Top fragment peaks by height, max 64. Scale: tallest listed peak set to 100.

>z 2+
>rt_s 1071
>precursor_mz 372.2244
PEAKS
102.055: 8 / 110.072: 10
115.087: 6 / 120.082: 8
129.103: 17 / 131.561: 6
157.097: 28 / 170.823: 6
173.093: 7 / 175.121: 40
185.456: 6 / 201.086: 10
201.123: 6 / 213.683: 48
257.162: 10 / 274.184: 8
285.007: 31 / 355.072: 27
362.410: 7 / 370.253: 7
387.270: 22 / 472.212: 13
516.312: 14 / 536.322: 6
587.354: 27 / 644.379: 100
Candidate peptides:
1) VGAELVR | 0.99
Formula: C32H58N10O10
Mass error: +0.7 ppm
Explained intensity: 61%
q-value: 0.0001
Order not fixed by the main ion series: none
Labelled peaks: y1 175.12 | y2 274.18 | y3 387.27 | y4 516.31 | y5 587.35 | y6 644.38 | b2 157.10 | y2-NH3 257.16 | a2 129.10 | int AE-CO 173.09 | int AE 201.09 | Imm-E 102.06

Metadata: The sample was taken from Mycobacterium tuberculosis. Experimental condition: material: cells; medium: Middlebrook 7H9 with OADC; extract: whole-cell lysate, in-gel trypsin digest. Peptides were generated by digestion with trypsin. The experiment used Q Exactive as its mass spectrometer.